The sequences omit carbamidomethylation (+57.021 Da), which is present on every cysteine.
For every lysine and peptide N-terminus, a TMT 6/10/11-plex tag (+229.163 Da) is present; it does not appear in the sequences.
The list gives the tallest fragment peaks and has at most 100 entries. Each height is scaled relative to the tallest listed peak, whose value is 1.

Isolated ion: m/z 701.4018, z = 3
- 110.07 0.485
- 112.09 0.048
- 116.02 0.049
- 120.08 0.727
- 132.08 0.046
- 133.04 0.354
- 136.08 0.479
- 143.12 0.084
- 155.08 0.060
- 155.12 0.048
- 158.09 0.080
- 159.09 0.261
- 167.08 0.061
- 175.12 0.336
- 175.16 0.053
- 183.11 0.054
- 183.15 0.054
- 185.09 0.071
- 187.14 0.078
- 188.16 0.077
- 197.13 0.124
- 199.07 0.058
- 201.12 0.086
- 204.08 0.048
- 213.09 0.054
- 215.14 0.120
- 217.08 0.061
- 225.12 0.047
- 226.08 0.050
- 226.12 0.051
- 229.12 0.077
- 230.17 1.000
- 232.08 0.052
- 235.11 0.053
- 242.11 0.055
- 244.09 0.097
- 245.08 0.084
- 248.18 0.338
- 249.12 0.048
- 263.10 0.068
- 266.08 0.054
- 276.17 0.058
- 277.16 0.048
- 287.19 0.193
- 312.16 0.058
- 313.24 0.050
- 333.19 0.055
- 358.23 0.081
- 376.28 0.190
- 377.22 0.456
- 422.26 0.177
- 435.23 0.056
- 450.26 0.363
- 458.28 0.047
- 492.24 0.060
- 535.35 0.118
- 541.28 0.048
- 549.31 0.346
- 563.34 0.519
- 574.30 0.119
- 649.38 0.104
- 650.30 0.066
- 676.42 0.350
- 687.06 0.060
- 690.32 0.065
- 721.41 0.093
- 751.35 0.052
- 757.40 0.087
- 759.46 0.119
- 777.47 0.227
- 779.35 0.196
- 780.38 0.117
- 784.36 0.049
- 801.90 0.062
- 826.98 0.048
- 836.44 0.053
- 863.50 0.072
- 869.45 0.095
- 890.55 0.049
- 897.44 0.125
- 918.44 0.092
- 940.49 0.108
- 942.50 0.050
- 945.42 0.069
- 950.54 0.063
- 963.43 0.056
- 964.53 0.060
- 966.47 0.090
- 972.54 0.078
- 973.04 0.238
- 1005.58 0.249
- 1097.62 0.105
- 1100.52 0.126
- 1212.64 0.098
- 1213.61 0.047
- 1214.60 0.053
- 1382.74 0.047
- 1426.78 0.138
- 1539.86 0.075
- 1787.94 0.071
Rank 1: GYLLTLN[Deamidated]FTKN[Deamidated]TTR
Match confidence: 99%
Formula: C90[13C]8H158N20[15N]2O28
Intensity explained: 56%
Species: Mus musculus
Observed mass: 2101.184 Da
Assigned peaks: 175.12 -> y1 | 276.17 -> y2 | 377.22 -> y3 | 492.24 -> y4 | 1097.62 -> y7 | 549.31 -> y7++ | 1212.64 -> y8 | 1426.78 -> y10 | 1539.86 -> y11 | 826.98 -> y12++ | 287.19 -> b1 | 450.26 -> b2 | 563.34 -> b3 | 676.42 -> b4 | 777.47 -> b5 | 890.55 -> b6 | 1005.58 -> b7 | 863.50 -> b11++ | 158.09 -> y1-NH3 | 759.46 -> b5-H2O | 422.26 -> a2 | 535.35 -> a3 | 187.14 -> int(LT-CO) | 197.13 -> int(LT-H2O) | 199.07 -> int(N[Deamidated]T-H2O) | 201.12 -> int(LN[Deamidated]-CO) | 215.14 -> int(LT) | 217.08 -> int(N[Deamidated]T) | 229.12 -> int(LN[Deamidated]) | 235.11 -> int(N[Deamidated]F-CO) | 249.12 -> int(FT) | 263.10 -> int(N[Deamidated]F) | 277.16 -> int(YL) | 721.41 -> int(N[Deamidated]FTK) | 112.09 -> imm R-NH3 | 120.08 -> imm F | 136.08 -> imm Y | 230.17 -> cleaved tag

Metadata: organism=Mus musculus. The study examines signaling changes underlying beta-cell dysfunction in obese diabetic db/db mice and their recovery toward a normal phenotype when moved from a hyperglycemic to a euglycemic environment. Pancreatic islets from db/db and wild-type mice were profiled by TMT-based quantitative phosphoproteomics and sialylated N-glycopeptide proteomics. Conditions of this sample: strain: C57BL/6J; material: pancreatic islets.